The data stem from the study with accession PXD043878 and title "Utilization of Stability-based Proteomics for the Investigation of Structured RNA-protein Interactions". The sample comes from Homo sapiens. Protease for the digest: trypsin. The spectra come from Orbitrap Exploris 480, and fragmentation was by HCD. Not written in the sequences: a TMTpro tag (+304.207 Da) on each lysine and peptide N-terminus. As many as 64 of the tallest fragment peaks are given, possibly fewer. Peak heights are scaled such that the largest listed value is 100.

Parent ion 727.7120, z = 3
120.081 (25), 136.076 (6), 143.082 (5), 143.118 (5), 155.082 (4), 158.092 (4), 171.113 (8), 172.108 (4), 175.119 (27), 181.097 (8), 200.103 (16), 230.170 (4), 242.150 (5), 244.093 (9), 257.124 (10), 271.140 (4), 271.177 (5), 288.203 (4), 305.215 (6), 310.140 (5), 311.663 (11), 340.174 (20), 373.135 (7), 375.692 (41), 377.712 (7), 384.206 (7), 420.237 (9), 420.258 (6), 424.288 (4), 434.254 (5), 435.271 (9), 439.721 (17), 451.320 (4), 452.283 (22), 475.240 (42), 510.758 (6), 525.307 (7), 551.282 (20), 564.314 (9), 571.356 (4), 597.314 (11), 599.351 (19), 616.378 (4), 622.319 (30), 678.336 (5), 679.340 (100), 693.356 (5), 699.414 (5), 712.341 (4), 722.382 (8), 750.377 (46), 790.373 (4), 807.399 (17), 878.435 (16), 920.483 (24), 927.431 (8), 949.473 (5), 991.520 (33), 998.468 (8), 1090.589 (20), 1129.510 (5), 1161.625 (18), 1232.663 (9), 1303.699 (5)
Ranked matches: {"DMAGAQAAAVALNEEFLR": "high"}
Chemical formula: C88[13C]7H154N24[15N]2O30S
Backbone bonds with an ion: 17 of 17
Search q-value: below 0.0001
Precursor neutral mass: 2180.114 Da
Residues the ladder does not order: none
Fragment ions:
- 175.119: y1
- 288.203: y2
- 435.271: y3
- 564.314: y4
- 693.356: y5
- 807.399: y6
- 920.483: y7
- 991.520: y8
- 1090.589: y9
- 1161.625: y10
- 1232.663: y11
- 1303.699: y12
- 420.237: b1
- 551.282: b2
- 622.319: b3
- 679.340: b4
- 750.377: b5
- 878.435: b6
- 949.473: b7
- 158.092: y1-NH3
- 271.177: y2-NH3
- 790.373: y6-NH3
- 722.382: a5
- 143.082: AA internal
- 143.118: AV-CO internal
- 171.113: AV internal
- 172.108: AQ-CO internal
- 200.103: AQ internal
- 242.150: AAV internal
- 244.093: NE internal
- 257.124: GAQ internal
- 271.140: AQA internal
- 373.135: NEE internal
- 120.081: imm F
- 305.215: whole tag